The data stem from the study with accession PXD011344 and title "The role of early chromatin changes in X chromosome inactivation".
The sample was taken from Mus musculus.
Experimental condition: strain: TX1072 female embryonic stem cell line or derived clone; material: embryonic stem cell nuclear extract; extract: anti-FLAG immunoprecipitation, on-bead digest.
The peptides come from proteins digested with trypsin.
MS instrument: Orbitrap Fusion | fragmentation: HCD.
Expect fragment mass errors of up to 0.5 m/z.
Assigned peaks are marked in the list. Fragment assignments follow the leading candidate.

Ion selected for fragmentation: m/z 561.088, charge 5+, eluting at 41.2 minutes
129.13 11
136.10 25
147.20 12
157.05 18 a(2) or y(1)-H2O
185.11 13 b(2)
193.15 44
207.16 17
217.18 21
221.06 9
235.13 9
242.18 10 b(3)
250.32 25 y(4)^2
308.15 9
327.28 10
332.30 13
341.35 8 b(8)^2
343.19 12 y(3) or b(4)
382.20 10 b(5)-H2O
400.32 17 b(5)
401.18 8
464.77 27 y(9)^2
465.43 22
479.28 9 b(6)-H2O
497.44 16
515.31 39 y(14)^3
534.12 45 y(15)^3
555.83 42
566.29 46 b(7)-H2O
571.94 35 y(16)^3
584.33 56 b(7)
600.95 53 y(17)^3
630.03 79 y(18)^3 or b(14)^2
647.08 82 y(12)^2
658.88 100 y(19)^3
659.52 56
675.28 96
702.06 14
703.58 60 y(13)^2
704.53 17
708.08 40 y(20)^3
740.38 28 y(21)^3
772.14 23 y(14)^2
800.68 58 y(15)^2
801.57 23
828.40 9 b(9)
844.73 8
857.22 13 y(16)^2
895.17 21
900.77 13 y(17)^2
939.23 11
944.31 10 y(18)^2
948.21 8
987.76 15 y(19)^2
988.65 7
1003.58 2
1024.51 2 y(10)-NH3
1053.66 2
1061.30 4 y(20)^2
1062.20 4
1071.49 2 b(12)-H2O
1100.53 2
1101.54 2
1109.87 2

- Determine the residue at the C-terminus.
  Arginine [R].

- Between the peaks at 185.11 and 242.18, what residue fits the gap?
  That is a gap of 57.07, so it matches glycine (G) (residue mass 57.02).

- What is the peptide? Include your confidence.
  1) SPGTGPSPFSSSLGHINHLGGSLDRAPR (0.99)